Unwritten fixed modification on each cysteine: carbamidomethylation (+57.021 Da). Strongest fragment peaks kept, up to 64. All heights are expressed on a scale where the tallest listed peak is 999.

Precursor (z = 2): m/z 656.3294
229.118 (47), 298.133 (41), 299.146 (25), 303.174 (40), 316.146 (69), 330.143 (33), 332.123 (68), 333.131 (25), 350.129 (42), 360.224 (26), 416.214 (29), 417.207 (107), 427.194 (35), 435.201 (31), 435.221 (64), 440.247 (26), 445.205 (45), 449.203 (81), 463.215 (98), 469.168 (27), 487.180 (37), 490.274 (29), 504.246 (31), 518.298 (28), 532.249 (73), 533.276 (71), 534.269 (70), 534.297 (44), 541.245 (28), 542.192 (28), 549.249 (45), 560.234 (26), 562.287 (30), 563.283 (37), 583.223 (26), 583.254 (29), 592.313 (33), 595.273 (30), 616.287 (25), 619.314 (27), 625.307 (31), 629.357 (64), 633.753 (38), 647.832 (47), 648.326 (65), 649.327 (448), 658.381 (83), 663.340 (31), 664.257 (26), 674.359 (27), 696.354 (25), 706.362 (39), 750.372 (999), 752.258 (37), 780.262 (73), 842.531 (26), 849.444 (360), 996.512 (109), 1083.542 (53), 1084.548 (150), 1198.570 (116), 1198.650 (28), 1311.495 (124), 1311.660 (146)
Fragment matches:
mz,ion
229.118,b_2+
316.146,b_3+
416.214,y_9-H2O++
417.207,y_4-NH3+
435.221,a_4+
445.205,b_4-H2O+
449.203,int DSFV
463.215,b_4+
533.276,y_11-H2O++
562.287,b_5+
592.313,y_6+
649.327,y_7+
663.340,b_6+
750.372,y_8+
849.444,y_9+
996.512,y_10+
1083.542,y_11+
1198.570,y_12+
1311.660,parent+
Shortlist:
  IDSFVTGGTTTGR - very high
PTMs: none
Intensity explained: 60%
Backbone bonds with an ion: 7 of 12
From protein: TonB-dependent receptor (CCNA_01021, A0A0H3C6A4)
Location: 840-852
Organism: Caulobacter vibrioides
Precursor neutral mass: 1310.644 Da
Stretches of unproven order: G8-R13

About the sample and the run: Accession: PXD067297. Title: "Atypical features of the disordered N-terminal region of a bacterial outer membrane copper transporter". Source species: Caulobacter vibrioides NA1000. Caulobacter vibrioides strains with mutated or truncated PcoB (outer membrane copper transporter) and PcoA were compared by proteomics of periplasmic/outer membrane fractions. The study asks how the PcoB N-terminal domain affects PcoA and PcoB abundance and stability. Experimental condition: strain: NA1000; medium: PYE. Digest: trypsin. Spectra from timsTOF Pro.